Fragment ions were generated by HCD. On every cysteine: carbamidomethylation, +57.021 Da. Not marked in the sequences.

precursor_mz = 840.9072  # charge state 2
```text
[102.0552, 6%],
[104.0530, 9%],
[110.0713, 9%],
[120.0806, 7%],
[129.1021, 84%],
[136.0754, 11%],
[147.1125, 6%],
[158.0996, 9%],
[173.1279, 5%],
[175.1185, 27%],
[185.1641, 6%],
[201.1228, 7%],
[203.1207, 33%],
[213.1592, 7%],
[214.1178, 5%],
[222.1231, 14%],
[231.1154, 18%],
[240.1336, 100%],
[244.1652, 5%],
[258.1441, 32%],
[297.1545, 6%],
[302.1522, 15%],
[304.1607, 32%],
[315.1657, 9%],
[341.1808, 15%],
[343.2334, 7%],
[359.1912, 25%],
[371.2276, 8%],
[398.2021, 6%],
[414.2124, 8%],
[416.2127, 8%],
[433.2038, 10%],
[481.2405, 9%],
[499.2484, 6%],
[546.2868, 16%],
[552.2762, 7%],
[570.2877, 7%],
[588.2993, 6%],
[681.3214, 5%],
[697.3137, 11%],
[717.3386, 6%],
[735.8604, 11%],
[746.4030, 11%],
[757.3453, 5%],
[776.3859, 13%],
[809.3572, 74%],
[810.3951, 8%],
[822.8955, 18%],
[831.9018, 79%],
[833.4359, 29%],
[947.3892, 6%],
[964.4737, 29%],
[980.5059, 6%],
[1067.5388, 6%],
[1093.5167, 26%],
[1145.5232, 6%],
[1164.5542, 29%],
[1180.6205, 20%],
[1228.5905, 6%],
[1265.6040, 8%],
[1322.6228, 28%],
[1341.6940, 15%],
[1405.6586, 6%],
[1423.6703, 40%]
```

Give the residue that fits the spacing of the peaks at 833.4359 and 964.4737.
Gap: 131.0378 | Match: methionine (M) | Residue mass: 131.0405

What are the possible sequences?
Q(deam)KTGTAEMSSILEER, 0.99

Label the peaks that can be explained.
b2-H2O	240.1336
parent-H2O^2+	831.9018
y13	1423.6703
y2	304.1607
b2	258.1441
y8	964.4737
y10	1164.5542
y7	833.4359
y12	1322.6228
y1	175.1185
y9	1093.5167
b3	359.1912
y4	546.2868
b3-H2O	341.1808
y14^2+	776.3859
y6	746.4030
y3	433.2038
M immonium	104.0530
b4	416.2127
y11	1265.6040
b6-H2O	570.2877
internal-SI	201.1228
b4-H2O	398.2021
b5-H2O	499.2484
b6	588.2993
y13-H2O	1405.6586
b7	717.3386
a1	102.0552
internal-SI-CO	173.1279

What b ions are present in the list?
b2, b3, b4, b6 and b7.

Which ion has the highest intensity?
Ion b2-H2O is the peak at m/z 240.1336: the first 2 residues (QK), charge 1+ after loss of water.

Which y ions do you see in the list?
y1, y2, y3, y4, y6, y7, y8, y9, y10, y11, y12, y13 and y14.